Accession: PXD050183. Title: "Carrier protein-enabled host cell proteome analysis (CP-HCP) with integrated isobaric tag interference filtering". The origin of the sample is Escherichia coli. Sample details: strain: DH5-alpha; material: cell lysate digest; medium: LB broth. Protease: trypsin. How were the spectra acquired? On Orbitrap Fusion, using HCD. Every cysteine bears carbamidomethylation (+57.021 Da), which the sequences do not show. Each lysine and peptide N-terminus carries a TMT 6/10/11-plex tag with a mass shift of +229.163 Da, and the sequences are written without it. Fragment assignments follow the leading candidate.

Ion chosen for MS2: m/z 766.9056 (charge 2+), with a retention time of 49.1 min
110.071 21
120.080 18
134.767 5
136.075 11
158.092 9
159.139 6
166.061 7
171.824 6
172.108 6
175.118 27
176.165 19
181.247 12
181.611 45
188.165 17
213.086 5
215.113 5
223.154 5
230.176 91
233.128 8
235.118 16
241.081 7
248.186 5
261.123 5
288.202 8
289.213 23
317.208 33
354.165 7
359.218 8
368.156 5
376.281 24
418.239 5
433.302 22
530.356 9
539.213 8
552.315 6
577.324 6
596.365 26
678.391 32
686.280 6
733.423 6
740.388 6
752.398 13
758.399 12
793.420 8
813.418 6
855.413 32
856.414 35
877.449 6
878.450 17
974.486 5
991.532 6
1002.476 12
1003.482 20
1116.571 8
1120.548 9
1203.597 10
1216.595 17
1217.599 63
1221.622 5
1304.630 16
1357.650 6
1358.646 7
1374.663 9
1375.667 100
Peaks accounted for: {"y1 +R": 175.118, "y4 +SVG": 418.239, "y6 +FI": 678.391, "y7 +D": 793.420, "y10 +PYY": 1216.595, "b1 +S": 317.208, "b3 +PY": 577.324, "b4 +Y": 740.388, "b5 +D": 855.413, "b6 +F": 1002.476, "y1-NH3": 158.092, "y2-NH3": 215.113, "a1": 289.213, "a6": 974.486, "precursor-NH3²⁺": 758.399, "int PYYD": 539.213, "int PYYDF": 686.280, "F immonium": 120.080, "Y immonium": 136.075, "b5 13C": 856.414}
Putative peptide: SPYYDFISVGR (99%)
PTMs: only the fixed ones
Precursor error: +6.0 ppm
Matched intensity: 31%
Protein match: Sigma-E factor regulatory protein RseB (rseB, P0AFY0)
Organism: Escherichia coli
Neutral mass: 1531.797 Da
Termini: one end was not made by the enzyme